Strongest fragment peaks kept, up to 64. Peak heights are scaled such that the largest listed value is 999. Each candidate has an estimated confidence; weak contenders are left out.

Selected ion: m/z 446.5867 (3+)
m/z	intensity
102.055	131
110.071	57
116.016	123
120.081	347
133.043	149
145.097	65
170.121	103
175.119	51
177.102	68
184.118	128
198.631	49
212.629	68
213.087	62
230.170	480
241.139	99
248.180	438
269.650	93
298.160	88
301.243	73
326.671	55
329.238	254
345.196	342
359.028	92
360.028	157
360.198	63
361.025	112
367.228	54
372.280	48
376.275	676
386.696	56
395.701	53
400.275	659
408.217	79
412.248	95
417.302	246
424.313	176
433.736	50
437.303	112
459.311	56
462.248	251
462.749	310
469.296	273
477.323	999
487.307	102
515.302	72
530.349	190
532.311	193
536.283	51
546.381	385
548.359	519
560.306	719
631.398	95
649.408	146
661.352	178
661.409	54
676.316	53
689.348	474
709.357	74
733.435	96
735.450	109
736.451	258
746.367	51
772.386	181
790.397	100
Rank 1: (+229.16)-VAC(+57.02)ETATK(+229.16) 0.99
Modifications: a TMT 6/10/11-plex tag on the N-terminus, carbamidomethylation on C3 and a TMT 6/10/11-plex tag on K8
Elemental formula: C51[13C]8H102N12[15N]2O18S
Matched intensity: 52%
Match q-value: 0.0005
Observed mass: 1336.738 Da
Residues the ladder does not order: none
Explained peaks: 102.06 [Imm-E]; 133.04 [Imm-C(cam)]; 230.17 [whole tag]; 301.24 [a1]; 329.24 [b1]; 372.28 [a2]; 376.28 [y1]; 400.28 [b2]; 459.31 [y2-H2O]; 477.32 [y2]; 530.35 [y3-H2O]; 532.31 [a3]; 548.36 [y3]; 560.31 [b3]; 631.40 [y4-H2O]; 649.41 [y4]; 661.35 [a4]; 689.35 [b4]; 772.39 [b5-H2O]; 790.40 [b5]

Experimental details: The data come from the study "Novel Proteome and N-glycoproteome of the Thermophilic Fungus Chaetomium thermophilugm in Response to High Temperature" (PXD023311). The biological source of the sample is Thermochaetoides thermophila. Sample conditions: strain: CGMCC 3.17990; material: mycelium; medium: CCM medium; time: 3 days growth; temperature: 30, 50 and 55 °C mixed in one TMT set; fraction: 16. Proteolysis: trypsin. Fragmentation was carried out by HCD, with Q Exactive Plus as the instrument.